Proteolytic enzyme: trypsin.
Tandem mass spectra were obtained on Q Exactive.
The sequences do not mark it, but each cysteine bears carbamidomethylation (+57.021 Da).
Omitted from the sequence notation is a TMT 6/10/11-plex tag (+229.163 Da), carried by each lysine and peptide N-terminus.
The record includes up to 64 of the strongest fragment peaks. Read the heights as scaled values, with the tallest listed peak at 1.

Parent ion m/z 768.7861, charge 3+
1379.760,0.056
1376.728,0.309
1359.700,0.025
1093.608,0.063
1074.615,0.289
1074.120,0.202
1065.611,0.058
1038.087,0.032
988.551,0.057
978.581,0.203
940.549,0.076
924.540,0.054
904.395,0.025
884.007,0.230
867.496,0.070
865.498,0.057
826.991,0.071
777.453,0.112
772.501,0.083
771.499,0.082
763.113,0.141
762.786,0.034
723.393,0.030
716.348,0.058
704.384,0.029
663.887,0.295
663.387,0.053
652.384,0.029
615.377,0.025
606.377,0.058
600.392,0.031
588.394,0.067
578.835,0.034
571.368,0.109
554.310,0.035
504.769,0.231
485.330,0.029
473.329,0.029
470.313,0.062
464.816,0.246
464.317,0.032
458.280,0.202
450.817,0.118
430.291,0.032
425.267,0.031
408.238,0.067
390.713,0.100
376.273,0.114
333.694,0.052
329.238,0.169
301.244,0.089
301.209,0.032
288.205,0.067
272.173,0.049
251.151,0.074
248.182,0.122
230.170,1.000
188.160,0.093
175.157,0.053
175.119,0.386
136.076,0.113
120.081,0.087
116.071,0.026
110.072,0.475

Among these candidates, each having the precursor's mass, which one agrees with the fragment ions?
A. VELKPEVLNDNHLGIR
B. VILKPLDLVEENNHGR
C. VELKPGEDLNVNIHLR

Choice C (VELKPGEDLNVNIHLR). The b and y ion matches total 10 for A, 4 for B and 21 for C.

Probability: 99%
Fragment ions: 175.119 y1, 288.205 y2, 425.267 y3, 652.384 y5, 865.498 y7, 978.581 y8, 1093.608 y9, 1376.728 y12, 867.496 y13^2, 988.551 y15^2, 329.238 b1, 458.280 b2, 571.368 b3, 464.816 b4^2, 606.377 b7^2, 663.887 b8^2, 777.453 b10^2, 826.991 b11^2, 884.007 b12^2, 940.549 b13^2, 1065.611 b15^2, 408.238 y3-NH3, 1359.700 y12-NH3, 301.244 a1, 430.291 a2, 762.786 p-H2O^3, 763.113 p-NH3^3, 251.151 int(IH), 600.392 int(ELK), 110.072 imm H, 230.170 intact tag